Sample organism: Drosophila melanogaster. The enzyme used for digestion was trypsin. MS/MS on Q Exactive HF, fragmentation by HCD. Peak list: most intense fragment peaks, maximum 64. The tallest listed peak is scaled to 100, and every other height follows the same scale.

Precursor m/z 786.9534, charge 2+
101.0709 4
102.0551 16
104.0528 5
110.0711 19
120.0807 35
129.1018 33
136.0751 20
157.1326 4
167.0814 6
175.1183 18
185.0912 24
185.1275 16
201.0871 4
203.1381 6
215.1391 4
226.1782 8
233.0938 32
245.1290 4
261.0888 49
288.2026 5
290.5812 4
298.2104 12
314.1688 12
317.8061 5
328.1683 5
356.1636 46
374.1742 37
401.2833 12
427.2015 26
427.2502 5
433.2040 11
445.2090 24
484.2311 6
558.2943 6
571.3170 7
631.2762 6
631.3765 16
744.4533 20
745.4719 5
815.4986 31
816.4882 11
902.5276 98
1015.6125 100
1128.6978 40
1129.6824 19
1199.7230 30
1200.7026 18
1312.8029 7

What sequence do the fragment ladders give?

The 2+ precursor at m/z 786.9534 corresponds to a neutral mass of 1571.892 Da.

With water plus a proton (19.018) as the starting point, the y ladder from the C-terminus reads:
y1 175.1183: +156.1005 = R
y2 288.2026: +113.0843 = L/I
y3 401.2833: +113.0807 = L/I
y5 631.3765: +230.0932 = a mass that would fit E + T, or M + V
y6 744.4533: +113.0768 = L/I
y7 815.4986: +71.0453 = A
y8 902.5276: +87.0290 = S
y9 1015.6125: +113.0849 = L/I
y10 1128.6978: +113.0853 = L/I
y11 1199.7230: +71.0252 = A
y12 1312.8029: +113.0799 = L/I
MH+ exceeds the last y ion by 260.10, corresponding to a mass that would fit E + M, or P + Y

With a proton (1.007) as the starting point, the b ladder from the N-terminus reads:
b2 261.0888: +260.0815 = a mass that would fit E + M
b3 374.1742: +113.0854 = L/I
b4 445.2090: +71.0348 = A
b5 558.2943: +113.0853 = L/I

From these steps alone: (260.0815 Da)LALLSAL(230.0932 Da)LLR. Each L may be isoleucine.

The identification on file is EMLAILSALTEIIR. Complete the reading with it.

260.0815 = EM (calculated 260.083)
230.0932 = TE (calculated 230.090)
The whole peptide comes to 1571.896 Da, against 1571.892 measured.

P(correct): 99%
Peak assignments:
175.1183 → y1
288.2026 → y2
401.2833 → y3
631.3765 → y5
744.4533 → y6
815.4986 → y7
902.5276 → y8
1015.6125 → y9
1128.6978 → y10
1199.7230 → y11
1312.8029 → y12
261.0888 → b2
374.1742 → b3
445.2090 → b4
558.2943 → b5
356.1636 → b3-H2O
427.2015 → b4-H2O
102.0551 → a1
233.0938 → a2
157.1326 → int(LA-CO)
185.1275 → int(LA)
215.1391 → int(LT)
245.1290 → int(ML)
298.2104 → int(LAI)
104.0528 → imm(M)